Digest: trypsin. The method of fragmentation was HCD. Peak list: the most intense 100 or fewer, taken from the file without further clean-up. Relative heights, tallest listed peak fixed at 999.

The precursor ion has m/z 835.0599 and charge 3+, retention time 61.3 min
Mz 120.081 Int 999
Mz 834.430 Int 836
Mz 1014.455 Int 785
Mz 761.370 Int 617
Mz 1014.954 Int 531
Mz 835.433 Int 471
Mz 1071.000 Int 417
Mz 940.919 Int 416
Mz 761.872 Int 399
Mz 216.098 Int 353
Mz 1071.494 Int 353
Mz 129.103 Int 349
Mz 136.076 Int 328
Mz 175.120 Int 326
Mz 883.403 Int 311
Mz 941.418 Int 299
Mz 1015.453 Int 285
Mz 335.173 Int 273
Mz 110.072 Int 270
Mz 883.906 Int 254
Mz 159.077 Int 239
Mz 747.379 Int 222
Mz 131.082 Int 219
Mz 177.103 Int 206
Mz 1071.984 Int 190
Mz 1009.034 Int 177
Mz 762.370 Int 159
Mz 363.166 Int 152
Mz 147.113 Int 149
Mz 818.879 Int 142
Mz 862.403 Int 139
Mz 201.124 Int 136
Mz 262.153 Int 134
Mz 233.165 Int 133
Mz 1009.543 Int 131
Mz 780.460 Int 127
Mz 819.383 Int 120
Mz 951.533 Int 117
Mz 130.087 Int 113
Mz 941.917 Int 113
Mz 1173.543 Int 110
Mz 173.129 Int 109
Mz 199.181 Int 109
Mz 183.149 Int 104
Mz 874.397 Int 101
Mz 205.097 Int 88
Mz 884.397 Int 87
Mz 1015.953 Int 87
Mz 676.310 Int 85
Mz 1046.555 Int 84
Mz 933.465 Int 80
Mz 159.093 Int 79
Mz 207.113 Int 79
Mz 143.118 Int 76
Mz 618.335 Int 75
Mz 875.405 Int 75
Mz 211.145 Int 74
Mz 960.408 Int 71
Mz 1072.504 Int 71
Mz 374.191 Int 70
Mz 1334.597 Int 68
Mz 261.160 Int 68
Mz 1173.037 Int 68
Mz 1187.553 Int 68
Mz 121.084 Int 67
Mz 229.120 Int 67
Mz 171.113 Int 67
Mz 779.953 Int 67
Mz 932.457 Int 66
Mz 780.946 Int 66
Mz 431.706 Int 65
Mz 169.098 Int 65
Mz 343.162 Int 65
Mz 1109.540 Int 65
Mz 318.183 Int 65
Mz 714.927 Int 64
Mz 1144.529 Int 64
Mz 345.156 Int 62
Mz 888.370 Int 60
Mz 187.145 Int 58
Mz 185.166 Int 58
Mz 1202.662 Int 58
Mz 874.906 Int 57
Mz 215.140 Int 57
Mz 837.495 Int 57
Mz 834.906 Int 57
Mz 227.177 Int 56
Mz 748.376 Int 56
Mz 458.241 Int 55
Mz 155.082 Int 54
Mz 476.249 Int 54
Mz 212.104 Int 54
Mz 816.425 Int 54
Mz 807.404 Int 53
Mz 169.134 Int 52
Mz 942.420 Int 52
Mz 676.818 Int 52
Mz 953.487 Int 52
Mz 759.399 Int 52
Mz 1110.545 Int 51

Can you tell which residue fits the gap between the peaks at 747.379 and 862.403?
The residue mass of aspartate (D) is 115.027, which matches the gap of 115.024.

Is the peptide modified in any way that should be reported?
Nope.

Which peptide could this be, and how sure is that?
1) SAGFLFDEDGLFNIDDEGRTER [90%]

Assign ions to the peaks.
y1 (175.120); y5 (618.335); y6 (747.379); y6^2 (374.191); y7 (862.403); y7^2 (431.706); y11^2 (676.310); y13^2 (761.370); y14^2 (818.879); y15^2 (883.403); y16^2 (940.919); y17^2 (1014.455); y18^2 (1071.000); y19^2 (1144.529); y20^2 (1173.037); b2 (159.077); b3 (216.098); b4 (363.166); b5 (476.249); y8-17 (960.408); y11-17 (1334.597); y15-18^2 (874.397); b4-18 (345.156); b5-18 (458.241); a2 (131.082); a4 (335.173); internal-GL-28 (143.118); internal-GL (171.113); internal-GF-28 (177.103); internal-ID-28 (201.124); internal-GF (205.097); internal-ID (229.120); internal-FL-28 (233.165); internal-FL (261.160); internal-GFL (318.183); internal-NID (343.162); imm F (120.081); imm F 13C (121.084); y6 13C (748.376); y13^2 13C (761.872); y13^2 13C2 (762.370); y14^2 13C (819.383); y15-18^2 13C (874.906); y15-18^2 13C2 (875.405); y15^2 13C (883.906); y16^2 13C (941.418); y16^2 13C2 (941.917); y16^2 13C3 (942.420); y17^2 13C (1014.954); y17^2 13C2 (1015.453); y17^2 13C3 (1015.953); y18^2 13C (1071.494); y20^2 13C (1173.543)

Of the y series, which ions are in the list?
y1, y5, y6, y7, y11, y13, y14, y15, y16, y17, y18, y19 and y20.

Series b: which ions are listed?
b2, b3, b4 and b5.